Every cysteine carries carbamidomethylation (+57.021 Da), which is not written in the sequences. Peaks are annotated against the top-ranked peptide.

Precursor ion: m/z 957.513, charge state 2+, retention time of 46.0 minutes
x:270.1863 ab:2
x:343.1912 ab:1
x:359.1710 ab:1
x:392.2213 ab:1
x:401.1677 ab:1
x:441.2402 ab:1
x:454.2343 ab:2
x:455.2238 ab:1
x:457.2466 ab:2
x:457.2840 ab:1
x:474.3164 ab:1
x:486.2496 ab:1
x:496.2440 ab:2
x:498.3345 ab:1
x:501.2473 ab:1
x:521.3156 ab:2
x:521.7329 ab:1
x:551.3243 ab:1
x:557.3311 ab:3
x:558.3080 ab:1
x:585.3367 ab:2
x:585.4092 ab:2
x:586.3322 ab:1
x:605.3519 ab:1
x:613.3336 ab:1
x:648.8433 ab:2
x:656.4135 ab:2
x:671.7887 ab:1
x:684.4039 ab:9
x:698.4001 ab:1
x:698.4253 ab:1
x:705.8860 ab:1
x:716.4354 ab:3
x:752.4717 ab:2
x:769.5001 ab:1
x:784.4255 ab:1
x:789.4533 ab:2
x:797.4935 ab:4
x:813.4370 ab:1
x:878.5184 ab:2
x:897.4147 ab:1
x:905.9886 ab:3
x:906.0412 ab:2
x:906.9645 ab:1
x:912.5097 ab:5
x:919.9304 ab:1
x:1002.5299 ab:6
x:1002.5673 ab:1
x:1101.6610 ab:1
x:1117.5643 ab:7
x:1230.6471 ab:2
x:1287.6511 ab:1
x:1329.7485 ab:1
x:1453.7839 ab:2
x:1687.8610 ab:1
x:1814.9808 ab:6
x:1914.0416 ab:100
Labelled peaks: y4 = 474.32, y6 = 716.44, y9 = 1002.53, y10 = 1117.56, y11 = 1230.65, y16 = 1814.98, b6 = 684.40, b7 = 797.49, b8 = 912.51, y4-17 = 457.28, y5-18 = 585.34, y5-17 = 586.33, y6-18 = 698.43, y7-18 = 813.44, b4-18 = 454.23, b4-17 = 455.22, p = 1914.04
Sequence: VKDEIVLDGNDIELVSR
Reliability: 0.90
PTMs: none
Share of listed intensity explained: 72%
Bond coverage: 6 of 16
Measured neutral mass: 1913.011 Da

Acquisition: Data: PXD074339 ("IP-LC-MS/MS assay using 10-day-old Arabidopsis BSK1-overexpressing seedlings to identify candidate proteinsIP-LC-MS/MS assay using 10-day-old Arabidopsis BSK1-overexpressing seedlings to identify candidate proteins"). The sample analysed here came from Arabidopsis thaliana. The study seeks proteins that interact with the kinase BSK1 in Arabidopsis. Proteolysis was carried out with trypsin. Spectra were acquired by CID fragmentation; the instrument was timsTOF Pro.